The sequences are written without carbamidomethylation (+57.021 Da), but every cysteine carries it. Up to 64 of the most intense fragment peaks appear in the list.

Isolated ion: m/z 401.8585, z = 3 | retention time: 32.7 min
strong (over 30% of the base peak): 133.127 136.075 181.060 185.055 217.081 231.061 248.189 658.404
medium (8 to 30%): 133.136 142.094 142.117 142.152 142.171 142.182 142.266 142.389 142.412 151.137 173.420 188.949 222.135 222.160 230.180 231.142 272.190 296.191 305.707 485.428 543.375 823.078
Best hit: DEDDADYK(+4.03)PK(+4.03) (favoured, 70%); alternatively something unlisted (outside chance, 30%)
Neutral mass: 1202.554 Da
What each peak is:
mz,ion
133.127,y1-18
136.075,Y immonium
151.137,y1
217.081,a2
230.180,y2-18
248.189,y2
272.190,y4^2+
543.375,y4
658.404,y5

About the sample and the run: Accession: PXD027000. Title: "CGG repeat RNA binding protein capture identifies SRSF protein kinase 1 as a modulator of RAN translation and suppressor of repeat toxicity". The sample was taken from Homo sapiens. Conditions of this sample: strain: HEK293T; material: cells; extract: FLAG pull-down of PP7-tagged RNA. Cleavage enzyme: trypsin. Tandem mass spectra were obtained on Orbitrap Fusion by means of HCD fragmentation.